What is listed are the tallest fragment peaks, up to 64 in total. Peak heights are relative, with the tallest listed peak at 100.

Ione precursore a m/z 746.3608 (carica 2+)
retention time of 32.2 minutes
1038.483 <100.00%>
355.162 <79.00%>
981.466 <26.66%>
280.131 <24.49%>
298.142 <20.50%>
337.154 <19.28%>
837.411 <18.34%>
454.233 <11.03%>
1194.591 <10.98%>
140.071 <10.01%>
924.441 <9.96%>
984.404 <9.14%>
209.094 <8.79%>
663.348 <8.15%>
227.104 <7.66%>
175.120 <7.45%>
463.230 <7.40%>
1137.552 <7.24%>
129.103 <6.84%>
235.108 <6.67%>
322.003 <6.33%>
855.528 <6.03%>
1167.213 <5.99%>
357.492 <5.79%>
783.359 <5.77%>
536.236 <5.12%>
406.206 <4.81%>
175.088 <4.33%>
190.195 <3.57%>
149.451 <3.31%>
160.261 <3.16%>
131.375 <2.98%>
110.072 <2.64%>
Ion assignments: 175.120 (y1) | 406.206 (y4) | 463.230 (y5) | 663.348 (y7) | 837.411 (y9) | 924.441 (y10) | 981.466 (y11) | 1038.483 (y12) | 1137.552 (y13) | 1194.591 (y14) | 140.071 (b1) | 227.104 (b2) | 298.142 (b3) | 355.162 (b4) | 454.233 (b5) | 209.094 (b2-H2O) | 280.131 (b3-H2O) | 337.154 (b4-H2O)
Best match: (+42.01)-PSAGVGGSSSSLGSGSR
Confidence: 0.99
Other contenders: none
Chemical formula: C58H98N20O26
Calculated monoisotopic mass: 1490.6961 Da
Precursor error: +7.3 ppm
Explained intensity: 83%
Bond coverage: 12 of 16
From protein: E3 ubiquitin-protein ligase COP1 (COP1, Q8NHY2)
Organism: Homo sapiens
Precursor neutral mass: 1490.707 Da
Order not shown by the fragments: S11-L12, S14-S16

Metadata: Sampled organism(s): Homo sapiens. Protein digestion was performed with trypsin. These are HCD spectra.